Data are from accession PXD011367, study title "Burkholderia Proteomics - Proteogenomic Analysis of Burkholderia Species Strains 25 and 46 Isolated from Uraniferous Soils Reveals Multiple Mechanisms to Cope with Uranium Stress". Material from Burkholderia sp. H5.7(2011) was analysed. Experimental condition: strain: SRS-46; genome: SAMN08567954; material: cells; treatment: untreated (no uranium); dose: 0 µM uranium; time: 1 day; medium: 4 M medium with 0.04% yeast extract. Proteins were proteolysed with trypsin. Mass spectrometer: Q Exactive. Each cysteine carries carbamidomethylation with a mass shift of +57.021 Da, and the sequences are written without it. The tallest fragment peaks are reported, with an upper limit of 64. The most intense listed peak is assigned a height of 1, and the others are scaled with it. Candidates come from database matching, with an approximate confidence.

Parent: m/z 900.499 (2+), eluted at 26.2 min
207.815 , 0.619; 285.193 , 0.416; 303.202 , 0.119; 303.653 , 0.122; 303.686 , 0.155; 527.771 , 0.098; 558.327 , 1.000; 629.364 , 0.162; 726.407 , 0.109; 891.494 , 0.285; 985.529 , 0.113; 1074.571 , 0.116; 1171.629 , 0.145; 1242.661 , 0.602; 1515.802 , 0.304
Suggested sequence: K[Methyl]AAPATTASTASVAPASGVK
Confidence in the match: low, 40%
Measured neutral mass: 1798.983 Da
Annotated peaks: y6 (558.327), b14 (1242.661), b3 (285.193), y17 (1515.802), precursor-H2O^2+ (891.494), y7 (629.364), b13 (1171.629), y3 (303.202), y12 (1074.571), b11 (985.529), b8 (726.407), b12-H2O^2+ (527.771)